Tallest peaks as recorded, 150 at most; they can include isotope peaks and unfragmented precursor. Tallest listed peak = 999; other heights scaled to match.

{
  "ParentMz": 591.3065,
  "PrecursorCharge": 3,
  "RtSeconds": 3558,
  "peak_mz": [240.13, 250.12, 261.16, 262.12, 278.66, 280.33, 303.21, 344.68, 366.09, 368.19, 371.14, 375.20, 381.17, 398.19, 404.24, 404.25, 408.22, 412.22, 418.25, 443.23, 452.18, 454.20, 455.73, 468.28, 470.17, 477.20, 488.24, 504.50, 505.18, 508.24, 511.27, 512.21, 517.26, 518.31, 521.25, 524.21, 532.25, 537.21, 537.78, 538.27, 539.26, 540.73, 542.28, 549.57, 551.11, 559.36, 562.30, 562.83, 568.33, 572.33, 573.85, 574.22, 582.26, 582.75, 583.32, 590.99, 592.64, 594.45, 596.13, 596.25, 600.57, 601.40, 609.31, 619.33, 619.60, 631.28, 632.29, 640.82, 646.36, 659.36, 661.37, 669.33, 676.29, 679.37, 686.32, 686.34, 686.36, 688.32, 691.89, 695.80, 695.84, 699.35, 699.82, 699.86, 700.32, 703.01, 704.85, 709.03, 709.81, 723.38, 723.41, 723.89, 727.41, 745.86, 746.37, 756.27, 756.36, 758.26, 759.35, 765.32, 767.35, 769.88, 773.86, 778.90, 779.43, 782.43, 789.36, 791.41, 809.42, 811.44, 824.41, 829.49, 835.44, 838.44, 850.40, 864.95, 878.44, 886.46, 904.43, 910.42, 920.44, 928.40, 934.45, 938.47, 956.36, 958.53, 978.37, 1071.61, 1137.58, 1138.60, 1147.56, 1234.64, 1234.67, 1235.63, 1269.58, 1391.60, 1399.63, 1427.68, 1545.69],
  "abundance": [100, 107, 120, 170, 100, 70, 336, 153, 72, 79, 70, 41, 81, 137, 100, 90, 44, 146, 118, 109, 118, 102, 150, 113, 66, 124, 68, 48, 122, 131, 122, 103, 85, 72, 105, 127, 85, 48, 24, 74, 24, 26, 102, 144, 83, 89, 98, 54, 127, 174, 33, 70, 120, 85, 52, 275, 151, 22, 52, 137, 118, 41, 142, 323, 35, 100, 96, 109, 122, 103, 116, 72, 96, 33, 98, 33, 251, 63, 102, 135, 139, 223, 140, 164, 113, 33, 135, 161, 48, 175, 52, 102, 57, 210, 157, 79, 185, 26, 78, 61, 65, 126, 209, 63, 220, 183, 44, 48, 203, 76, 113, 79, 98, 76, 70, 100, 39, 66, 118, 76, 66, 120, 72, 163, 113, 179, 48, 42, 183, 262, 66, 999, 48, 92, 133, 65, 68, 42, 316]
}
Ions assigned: 303.21: y2 +KR, 418.25: y3 +D, 646.36: y5 +EV, 809.42: y6 +Y, 1137.58: y9 +SIQ, 1234.64: y10 +P, 699.35: y11^2+ +Y, 756.36: y12^2+ +N, 261.16: b2 +IF, 375.20: b3 +N, 538.27: b4 +Y, 835.44: b7 +PSI, 791.41: y6-H2O, 920.44: y7-NH3, 517.26: y8-NH3^2+, 609.31: y10-NH3^2+, 521.25: b4-NH3, 886.46: prec^2+, 1235.63: y10 isotope
Proposed sequence: IFNYPSIQYEVDKR [0.99]
Modified residues: none
Theoretical neutral mass: 1770.8941 Da
Matched intensity: 21%
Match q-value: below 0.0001
Neutral mass: 1770.898 Da

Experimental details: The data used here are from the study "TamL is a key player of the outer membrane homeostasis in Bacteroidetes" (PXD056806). Organism of origin: Flavobacterium johnsoniae. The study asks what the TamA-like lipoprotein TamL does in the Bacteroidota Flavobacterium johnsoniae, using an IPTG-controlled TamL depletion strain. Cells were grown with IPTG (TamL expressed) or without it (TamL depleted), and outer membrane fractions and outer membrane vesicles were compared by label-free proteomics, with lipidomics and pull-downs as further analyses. Experimental condition: medium: CYE medium. Protease: trypsin. Acquired on timsTOF Pro.